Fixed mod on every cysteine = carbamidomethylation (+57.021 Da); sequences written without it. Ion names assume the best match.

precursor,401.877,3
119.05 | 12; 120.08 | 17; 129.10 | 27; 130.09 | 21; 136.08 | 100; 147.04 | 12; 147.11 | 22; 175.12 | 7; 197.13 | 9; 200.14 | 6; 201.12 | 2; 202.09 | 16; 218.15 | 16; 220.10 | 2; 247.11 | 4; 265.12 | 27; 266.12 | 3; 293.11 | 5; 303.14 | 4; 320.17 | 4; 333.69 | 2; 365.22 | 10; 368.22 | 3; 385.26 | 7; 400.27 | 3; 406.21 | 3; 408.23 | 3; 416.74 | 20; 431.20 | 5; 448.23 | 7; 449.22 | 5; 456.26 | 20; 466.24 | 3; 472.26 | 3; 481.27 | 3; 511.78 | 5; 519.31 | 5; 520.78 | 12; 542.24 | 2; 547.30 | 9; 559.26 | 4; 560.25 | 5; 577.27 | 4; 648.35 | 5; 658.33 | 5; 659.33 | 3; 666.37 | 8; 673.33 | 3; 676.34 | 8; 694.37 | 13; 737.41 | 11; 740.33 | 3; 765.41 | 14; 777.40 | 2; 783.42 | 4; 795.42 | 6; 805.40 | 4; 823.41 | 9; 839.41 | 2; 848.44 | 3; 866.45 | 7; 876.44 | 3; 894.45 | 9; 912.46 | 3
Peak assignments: 129.10 -> y(1)-H2O, 130.09 -> y(1)-NH3, 136.08 -> immonium Y, 147.11 -> y(1), 200.14 -> y(2)-H2O, 201.12 -> y(2)-NH3, 218.15 -> y(2), 265.12 -> a(2), 293.11 -> b(2), 456.26 -> y(7)++, 511.78 -> y(8)-H2O++, 520.78 -> y(8)++, 783.42 -> y(6)
Top hit: YEKHYHKAK, probable, 90%
Modified residues: none
Formula: C56H82N16O14
Theoretical neutral mass: 1202.6196 Da
Matched intensity: 46%

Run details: The sample is from Homo sapiens. Fragmented by HCD.